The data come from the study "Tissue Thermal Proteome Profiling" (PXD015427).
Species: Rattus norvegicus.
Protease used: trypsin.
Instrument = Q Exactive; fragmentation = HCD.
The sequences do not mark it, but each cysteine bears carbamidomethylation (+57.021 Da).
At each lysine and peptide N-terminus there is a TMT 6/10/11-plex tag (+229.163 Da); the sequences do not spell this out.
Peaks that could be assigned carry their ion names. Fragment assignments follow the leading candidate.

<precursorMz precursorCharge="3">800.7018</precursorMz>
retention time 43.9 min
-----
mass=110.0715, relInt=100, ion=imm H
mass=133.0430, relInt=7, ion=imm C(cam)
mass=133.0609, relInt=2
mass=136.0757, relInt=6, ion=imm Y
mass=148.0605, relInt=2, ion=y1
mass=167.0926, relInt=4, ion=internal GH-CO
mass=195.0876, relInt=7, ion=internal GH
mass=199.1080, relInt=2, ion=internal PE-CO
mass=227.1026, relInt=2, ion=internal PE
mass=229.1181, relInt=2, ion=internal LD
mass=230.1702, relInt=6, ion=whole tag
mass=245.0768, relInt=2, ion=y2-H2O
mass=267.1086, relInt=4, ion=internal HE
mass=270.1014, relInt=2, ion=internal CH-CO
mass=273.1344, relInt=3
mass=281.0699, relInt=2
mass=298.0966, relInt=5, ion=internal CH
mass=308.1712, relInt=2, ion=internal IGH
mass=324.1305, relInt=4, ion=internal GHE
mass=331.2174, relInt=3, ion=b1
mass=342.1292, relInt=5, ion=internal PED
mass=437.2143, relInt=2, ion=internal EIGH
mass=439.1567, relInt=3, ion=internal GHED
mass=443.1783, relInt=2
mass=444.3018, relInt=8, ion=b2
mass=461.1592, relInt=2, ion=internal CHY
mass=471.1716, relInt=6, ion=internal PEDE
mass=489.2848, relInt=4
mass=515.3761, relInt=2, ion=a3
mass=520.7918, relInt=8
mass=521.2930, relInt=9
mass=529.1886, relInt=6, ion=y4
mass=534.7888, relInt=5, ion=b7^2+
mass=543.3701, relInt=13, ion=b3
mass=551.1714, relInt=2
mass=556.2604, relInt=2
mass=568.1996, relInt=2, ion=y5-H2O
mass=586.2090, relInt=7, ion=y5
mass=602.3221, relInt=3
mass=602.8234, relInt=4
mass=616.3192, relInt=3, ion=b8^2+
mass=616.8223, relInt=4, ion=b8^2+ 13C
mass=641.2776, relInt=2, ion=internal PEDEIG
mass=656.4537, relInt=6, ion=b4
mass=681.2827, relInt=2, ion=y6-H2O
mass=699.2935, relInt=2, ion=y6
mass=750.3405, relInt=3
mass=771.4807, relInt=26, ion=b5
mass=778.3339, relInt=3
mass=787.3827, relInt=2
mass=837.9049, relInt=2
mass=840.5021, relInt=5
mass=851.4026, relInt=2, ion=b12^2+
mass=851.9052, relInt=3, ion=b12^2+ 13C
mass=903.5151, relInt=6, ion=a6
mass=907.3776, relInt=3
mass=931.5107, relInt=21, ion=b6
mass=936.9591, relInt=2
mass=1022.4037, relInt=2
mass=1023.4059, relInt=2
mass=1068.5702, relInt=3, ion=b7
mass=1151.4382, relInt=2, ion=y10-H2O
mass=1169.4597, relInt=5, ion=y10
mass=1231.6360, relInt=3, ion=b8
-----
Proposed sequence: TLVLDCHYPEDEIGHEDE
Assignment confidence: very high
Theoretical neutral mass: 2399.0790 Da | Mass error: +1.9 ppm | Protein: Complement component 1 Q subcomponent-binding protein, mitochondrial (C1qbp, O35796) | Protein positions: 178-195 | Species: Rattus norvegicus | Residues whose order the peaks leave open: P9-E12, H15-D17